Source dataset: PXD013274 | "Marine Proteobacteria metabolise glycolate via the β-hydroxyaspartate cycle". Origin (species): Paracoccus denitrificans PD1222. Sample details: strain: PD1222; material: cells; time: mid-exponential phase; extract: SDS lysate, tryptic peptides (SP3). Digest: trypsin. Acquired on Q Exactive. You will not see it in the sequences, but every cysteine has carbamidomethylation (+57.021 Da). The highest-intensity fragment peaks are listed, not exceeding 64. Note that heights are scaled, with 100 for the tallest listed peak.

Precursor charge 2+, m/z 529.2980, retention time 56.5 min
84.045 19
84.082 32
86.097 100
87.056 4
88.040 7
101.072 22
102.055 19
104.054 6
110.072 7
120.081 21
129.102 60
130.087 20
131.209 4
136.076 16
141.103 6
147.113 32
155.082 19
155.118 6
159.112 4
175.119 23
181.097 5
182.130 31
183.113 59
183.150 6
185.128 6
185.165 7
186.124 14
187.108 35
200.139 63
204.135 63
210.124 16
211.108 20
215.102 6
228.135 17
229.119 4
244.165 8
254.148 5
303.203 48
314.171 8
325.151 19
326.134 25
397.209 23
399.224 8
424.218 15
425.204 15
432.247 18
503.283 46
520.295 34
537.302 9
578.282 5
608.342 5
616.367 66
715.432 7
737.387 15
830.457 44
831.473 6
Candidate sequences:
* QVDVLAEVGK, 0.99
PTMs: none | Molecular formula: C46H80N12O16 | Calculated monoisotopic mass: 1056.5815 Da | Precursor mass error: -0.1 ppm | Share of listed intensity explained: 78% | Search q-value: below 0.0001 | Protein: SPFH domain, Band 7 family protein (Pden_0057, A1AY30) | Residues: 258-267 | Species: Paracoccus denitrificans | Observed mass: 1056.581 Da
Annotation:
  84.045 immonium E-H2O
  84.082 immonium K-NH3
  86.097 immonium L/I
  88.040 immonium D
  101.072 a1
  102.055 immonium E
  129.102 y1-H2O
  130.087 y1-NH3
  147.113 y1
  185.128 internal-LA
  186.124 y2-H2O
  187.108 y2-NH3
  200.139 a2
  204.135 y2
  210.124 b2-H2O
  211.108 b2-NH3
  215.102 internal-VD
  228.135 b2
  229.119 internal-EV
  303.203 y3
  314.171 internal-VDV
  325.151 b3-H2O
  326.134 b3-NH3
  399.224 internal-DVLA
  424.218 b4-H2O
  425.204 b4-NH3
  432.247 y4
  503.283 y5
  520.295 parent-H2O^2
  537.302 b5-H2O
  608.342 b6-H2O
  616.367 y6
  715.432 y7
  737.387 b7-H2O
  830.457 y8